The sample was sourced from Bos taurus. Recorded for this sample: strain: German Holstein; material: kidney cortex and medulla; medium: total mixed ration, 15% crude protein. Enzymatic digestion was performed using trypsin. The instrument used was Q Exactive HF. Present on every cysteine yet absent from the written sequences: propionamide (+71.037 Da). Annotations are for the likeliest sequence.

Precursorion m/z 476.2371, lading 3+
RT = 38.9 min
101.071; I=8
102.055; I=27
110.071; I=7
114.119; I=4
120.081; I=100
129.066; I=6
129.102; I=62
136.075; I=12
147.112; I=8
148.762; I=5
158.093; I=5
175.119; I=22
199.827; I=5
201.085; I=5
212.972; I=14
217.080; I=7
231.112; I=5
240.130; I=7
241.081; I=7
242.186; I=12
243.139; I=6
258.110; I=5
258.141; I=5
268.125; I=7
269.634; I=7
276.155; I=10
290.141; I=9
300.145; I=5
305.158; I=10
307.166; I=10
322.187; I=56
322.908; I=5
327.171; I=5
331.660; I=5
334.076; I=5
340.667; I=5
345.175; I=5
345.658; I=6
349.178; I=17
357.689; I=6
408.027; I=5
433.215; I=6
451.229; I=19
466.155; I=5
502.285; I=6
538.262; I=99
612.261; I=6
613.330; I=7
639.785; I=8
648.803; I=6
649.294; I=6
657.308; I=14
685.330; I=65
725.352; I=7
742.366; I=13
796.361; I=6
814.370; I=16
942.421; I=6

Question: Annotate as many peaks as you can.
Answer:
  101.071 immonium Q
  102.055 immonium E
  120.081 immonium F
  158.093 y(1)-NH3
  175.119 y(1)
  217.080 int(SE)
  242.186 b(2)
  243.139 b(4)^2+
  258.110 int(QE)
  269.634 y(4)^2+
  305.158 y(2)-NH3
  307.166 b(5)^2+
  322.187 y(2)
  433.215 y(3)-H2O
  451.229 y(3)
  538.262 y(4)
  613.330 b(5)
  657.308 y(10)^2+
  685.330 y(5)
  742.366 b(6)
  796.361 y(6)-H2O
  814.370 y(6)
  942.421 y(7)

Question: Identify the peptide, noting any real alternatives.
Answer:
#1 LKENQEFSEFR - 0.99

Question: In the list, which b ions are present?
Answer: b2, b4, b5 and b6.